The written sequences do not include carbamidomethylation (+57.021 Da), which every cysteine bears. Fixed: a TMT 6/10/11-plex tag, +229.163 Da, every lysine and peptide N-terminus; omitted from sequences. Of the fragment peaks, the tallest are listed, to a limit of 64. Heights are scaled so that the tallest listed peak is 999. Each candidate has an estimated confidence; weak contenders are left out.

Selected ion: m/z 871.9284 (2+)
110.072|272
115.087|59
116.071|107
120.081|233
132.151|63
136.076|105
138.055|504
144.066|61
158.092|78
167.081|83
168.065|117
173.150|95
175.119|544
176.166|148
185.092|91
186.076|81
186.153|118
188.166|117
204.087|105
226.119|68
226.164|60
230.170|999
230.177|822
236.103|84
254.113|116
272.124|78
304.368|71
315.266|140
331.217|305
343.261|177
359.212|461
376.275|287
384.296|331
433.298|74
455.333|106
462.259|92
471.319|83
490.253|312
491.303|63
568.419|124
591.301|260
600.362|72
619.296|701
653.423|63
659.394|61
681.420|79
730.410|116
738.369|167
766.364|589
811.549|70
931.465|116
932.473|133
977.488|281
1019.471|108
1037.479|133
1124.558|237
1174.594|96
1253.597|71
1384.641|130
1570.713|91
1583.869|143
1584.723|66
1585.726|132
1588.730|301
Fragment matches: 175.119: y1 | 977.488: y9 | 1124.558: y10 | 1253.597: y11 | 1384.641: y12 | 359.212: b1 | 490.253: b2 | 619.296: b3 | 766.364: b4 | 1037.479: b7 | 158.092: y1-NH3 | 1019.471: b7-H2O | 331.217: a1 | 462.259: a2 | 591.301: a3 | 738.369: a4 | 254.113: int PSS-H2O | 272.124: int PSS | 120.081: imm. F | 230.170: cleaved tag
Suggested sequence: EMEFPSSLTSTER, probability 99%
Modified residues: only the fixed ones
Theoretical neutral mass: 1741.8396 Da
Precursor mass error: +1.5 ppm
Share of listed intensity explained: 49%
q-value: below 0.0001
Taxon: Homo sapiens

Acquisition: The biological material was derived from Homo sapiens. Recorded for this sample: run type: fraction series; material: cells; fraction: 3. The proteins were cleaved with trypsin. Instrument and fragmentation method: Q Exactive HF, HCD.